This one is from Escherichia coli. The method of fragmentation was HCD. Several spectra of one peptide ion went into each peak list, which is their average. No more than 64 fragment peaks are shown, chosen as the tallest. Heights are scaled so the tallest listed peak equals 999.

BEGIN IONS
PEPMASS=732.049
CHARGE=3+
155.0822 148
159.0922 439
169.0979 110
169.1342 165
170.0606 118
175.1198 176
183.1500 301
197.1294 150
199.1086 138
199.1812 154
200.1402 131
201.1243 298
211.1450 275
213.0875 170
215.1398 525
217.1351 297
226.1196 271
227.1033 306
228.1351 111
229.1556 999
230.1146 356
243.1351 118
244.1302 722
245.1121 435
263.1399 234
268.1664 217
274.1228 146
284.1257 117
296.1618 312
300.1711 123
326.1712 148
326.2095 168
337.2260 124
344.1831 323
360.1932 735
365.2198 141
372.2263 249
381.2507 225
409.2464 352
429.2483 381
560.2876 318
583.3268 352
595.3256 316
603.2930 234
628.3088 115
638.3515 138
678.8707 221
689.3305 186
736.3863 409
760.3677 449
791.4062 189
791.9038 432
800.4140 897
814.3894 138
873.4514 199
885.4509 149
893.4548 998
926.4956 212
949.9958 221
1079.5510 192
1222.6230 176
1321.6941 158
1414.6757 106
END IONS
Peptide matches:
* Q(pyro)AILWQDLDRVLAEMGPQK: secure, 99%
Modified residues: cyclisation to pyroglutamate on Q1
Formula: C98H156N26O29S
Calculated mass: 2193.1252 Da
From protein: tRNA 5-carboxymethoxyuridine methyltransferase (cmoM, P36566)
Position in protein: 27-45
What each peak is: 893.45 is y15^2; 800.41 is y14^2; 760.37 is y7; 159.09 is Imm-W; 791.90 is y14-NH3^2; 736.39 is y13^2; 429.25 is y4; 409.25 is b4; 560.29 is y5; 595.33 is b5; 296.16 is b3; 226.12 is int. PQ; 372.23 is y3; 381.25 is a4; 950.00 is y16^2; 678.87 is y12^2; 268.17 is a3; 873.45 is y8; 791.41 is y14-H2O^2; 689.33 is y6; 1222.62 is b10; 1321.69 is b11; 155.08 is a2; 300.17 is int. LW